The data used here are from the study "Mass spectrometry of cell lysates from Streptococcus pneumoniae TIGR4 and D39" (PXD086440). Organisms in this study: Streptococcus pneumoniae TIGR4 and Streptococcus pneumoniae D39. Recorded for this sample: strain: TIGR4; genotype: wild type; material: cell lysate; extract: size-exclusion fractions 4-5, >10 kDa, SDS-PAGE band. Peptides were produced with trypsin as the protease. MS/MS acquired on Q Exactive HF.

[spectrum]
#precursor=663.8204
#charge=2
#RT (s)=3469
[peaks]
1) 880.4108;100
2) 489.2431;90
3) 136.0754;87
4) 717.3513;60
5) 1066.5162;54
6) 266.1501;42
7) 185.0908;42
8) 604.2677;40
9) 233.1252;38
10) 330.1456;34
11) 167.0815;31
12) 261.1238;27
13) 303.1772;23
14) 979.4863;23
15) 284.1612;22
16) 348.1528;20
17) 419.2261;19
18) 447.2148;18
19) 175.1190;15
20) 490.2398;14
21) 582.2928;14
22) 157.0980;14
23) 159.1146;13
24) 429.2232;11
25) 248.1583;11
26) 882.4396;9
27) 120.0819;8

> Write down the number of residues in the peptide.
A total of 12 residues.

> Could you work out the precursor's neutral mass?
The value is 1325.626 Da, the product of (m/z − 1.00728) and 2.

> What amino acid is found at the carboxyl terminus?
Arginine (R).

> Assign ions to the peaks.
| m/z | ion |
|---|---|
| 136.0754 | imm. Y |
| 157.0980 | int. PS-28 |
| 167.0815 | int. PS-18 |
| 175.1190 | y1 |
| 185.0908 | int. PS |
| 233.1252 | a2 |
| 261.1238 | b2 |
| 266.1501 | int. PSV-18 |
| 284.1612 | int. PSV |
| 303.1772 | y3 |
| 330.1456 | b3-18 |
| 348.1528 | b3 |
| 489.2431 | y5 |
| 490.2398 | y9^2 |
| 582.2928 | y11^2 |
| 604.2677 | y6 |
| 717.3513 | y7 |
| 880.4108 | y8 |
| 979.4863 | y9 |
| 1066.5162 | y10 |

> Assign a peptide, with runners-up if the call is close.
YPSVYLDGEGAR [near certain, 99%]

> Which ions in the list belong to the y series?
y1, y3, y5, y6, y7, y8, y9, y10 and y11.

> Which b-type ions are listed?
b2 and b3.